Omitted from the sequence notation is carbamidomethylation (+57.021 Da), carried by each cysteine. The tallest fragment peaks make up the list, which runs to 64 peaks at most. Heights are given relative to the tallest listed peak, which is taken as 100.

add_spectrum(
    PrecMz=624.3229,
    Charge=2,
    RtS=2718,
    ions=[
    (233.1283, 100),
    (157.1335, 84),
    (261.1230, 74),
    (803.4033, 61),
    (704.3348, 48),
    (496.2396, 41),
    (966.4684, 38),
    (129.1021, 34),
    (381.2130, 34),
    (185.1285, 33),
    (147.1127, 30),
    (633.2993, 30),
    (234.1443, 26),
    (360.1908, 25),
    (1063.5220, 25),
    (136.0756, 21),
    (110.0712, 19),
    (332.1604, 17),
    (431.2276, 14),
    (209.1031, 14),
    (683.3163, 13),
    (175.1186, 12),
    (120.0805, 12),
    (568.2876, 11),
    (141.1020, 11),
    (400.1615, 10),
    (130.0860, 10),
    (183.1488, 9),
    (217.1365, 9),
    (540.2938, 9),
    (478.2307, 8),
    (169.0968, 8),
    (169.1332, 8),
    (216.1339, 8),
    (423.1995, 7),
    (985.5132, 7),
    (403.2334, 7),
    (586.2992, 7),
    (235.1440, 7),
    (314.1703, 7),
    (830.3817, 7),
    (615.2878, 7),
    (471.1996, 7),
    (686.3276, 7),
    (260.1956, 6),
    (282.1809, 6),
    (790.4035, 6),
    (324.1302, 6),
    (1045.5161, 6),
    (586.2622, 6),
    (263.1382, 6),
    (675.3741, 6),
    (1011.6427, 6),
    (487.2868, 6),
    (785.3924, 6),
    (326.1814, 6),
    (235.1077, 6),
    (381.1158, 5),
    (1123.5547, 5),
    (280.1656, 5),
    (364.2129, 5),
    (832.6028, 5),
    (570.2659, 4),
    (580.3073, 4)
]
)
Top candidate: IAPYVAHN[Deamidated]FSK - 99%
PTMs: deamidation on N8
Molecular formula: C59H86N14O16
Mass error: -2.7 ppm
Explained intensity: 86%
From protein: Pyruvate carboxylase, mitochondrial (PC, P11498)
Position in protein: 590-600
Neutral mass: 1246.631 Da
Order taken from the database: I1-A2
Matched peaks: [(147.1127, "y1"), (234.1443, "y2"), (381.2130, "y3"), (496.2396, "y4"), (633.2993, "y5"), (704.3348, "y6"), (803.4033, "y7"), (966.4684, "y8"), (1063.5220, "y9"), (185.1285, "b2"), (282.1809, "b3"), (129.1021, "y1-18"), (130.0860, "y1-17"), (216.1339, "y2-18"), (478.2307, "y4-18"), (615.2878, "y5-18"), (686.3276, "y6-18"), (785.3924, "y7-18"), (1045.5161, "y9-18"), (157.1335, "a2"), (141.1020, "internal AP-28"), (169.0968, "internal AP"), (209.1031, "internal AH"), (233.1283, "internal PY-28"), (235.1077, "internal FS"), (235.1440, "internal YV-28"), (261.1230, "internal PY"), (263.1382, "internal YV"), (324.1302, "internal AHN[Deamidated]"), (332.1604, "internal APY"), (360.1908, "internal PYV"), (400.1615, "internal HN[Deamidated]F"), (423.1995, "internal VAHN[Deamidated]"), (431.2276, "internal APYV"), (471.1996, "internal AHN[Deamidated]F"), (568.2876, "internal PYVAH"), (683.3163, "internal PYVAHN[Deamidated]"), (110.0712, "imm H"), (120.0805, "imm F"), (136.0756, "imm Y")]

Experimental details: Material from Homo sapiens was analysed. Proteins were digested with trypsin. MS/MS fragmentation: HCD.